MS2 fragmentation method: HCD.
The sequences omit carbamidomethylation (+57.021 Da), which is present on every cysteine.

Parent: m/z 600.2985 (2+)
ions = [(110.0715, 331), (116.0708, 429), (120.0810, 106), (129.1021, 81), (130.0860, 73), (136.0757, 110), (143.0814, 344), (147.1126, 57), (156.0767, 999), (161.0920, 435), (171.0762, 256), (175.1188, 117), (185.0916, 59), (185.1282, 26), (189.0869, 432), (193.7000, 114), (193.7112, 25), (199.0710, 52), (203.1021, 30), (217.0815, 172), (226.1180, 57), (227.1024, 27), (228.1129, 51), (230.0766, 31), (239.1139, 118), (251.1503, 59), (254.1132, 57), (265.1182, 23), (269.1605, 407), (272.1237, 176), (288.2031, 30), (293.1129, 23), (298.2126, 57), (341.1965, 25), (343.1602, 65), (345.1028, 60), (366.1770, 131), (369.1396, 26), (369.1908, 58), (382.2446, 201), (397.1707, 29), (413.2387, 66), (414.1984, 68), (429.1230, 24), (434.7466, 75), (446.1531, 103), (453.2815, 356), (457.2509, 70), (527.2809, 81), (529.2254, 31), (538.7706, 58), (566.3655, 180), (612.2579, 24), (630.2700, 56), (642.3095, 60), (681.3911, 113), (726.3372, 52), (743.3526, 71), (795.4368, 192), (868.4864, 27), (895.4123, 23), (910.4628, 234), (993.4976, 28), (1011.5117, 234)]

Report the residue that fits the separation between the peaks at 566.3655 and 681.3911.
gap=115.0256; residue=aspartate (D); residue mass=115.0269

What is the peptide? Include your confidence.
STTDNDIALLH
Assignment confidence: 0.99
Other candidates: -

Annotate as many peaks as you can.
ion	m/z
y1	156.0767
a2	161.0920
b2	189.0869
y2	269.1605
y4	453.2815
immonium H	110.0715
b2-H2O	171.0762
y9	1011.5117
y8	910.4628
y3	382.2446
y7	795.4368
y5	566.3655
b3-H2O	272.1237
int TD	217.0815
y6	681.3911
int TDND	446.1531
int NDIA	414.1984
int DIAL	413.2387
int NDI	343.1602
int DND	345.1028
int TT-H2O	185.0916
y2-H2O	251.1503
int IAL	298.2126
int TD-H2O	199.0710
int DN	230.0766
int TT	203.1021
y9-H2O	993.4976
int IA	185.1282
y6++	341.1965

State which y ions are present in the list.
y1, y2, y3, y4, y5, y6, y7, y8 and y9.

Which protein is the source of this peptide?
Vitamin K-dependent protein C (PROC, P04070), residues 294 to 304.

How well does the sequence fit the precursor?
Expected m/z 600.2988; deviation -0.4 ppm.

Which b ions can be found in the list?
b2.